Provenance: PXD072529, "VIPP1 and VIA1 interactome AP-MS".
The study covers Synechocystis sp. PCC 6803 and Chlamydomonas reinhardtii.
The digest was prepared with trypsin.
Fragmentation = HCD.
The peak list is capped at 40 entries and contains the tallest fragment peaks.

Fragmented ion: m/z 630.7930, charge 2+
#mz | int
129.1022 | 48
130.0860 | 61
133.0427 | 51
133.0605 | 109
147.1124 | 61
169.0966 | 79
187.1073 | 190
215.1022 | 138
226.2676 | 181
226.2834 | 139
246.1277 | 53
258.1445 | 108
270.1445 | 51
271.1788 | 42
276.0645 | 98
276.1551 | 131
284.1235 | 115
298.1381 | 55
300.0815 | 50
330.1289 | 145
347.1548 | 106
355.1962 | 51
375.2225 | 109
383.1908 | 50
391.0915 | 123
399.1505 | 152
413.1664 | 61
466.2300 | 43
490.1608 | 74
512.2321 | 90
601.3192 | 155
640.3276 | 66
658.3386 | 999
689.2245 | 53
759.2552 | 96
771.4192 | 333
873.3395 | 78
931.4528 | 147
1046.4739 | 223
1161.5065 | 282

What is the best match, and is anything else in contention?
VDDC(+57.02)IGPEVEK [very strong]

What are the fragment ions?
- 147.1124: y1
- 276.1551: y2
- 375.2225: y3
- 601.3192: y5
- 658.3386: y6
- 771.4192: y7
- 931.4528: y8
- 466.2300: y8(2+)
- 1046.4739: y9
- 1161.5065: y10
- 215.1022: b2
- 330.1289: b3
- 490.1608: b4
- 129.1022: y1-H2O
- 130.0860: y1-NH3
- 258.1445: y2-H2O
- 640.3276: y6-H2O
- 187.1073: a2
- 276.0645: int(DC(+57.02))
- 284.1235: int(GPE)
- 383.1908: int(GPEV)
- 391.0915: int(DDC(+57.02))
- 133.0427: Imm-C(cam)

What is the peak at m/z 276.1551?
The peak at m/z 276.1551 is y2: the last 2 residues (EK), charge 1+.

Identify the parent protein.
Phosphoglycerate kinase, chloroplastic (P41758, Chlamydomonas reinhardtii), residues 155 to 165; number of other genes with the same peptide: 1.

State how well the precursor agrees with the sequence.
+0.9 ppm, based on a calculated m/z of 630.7925.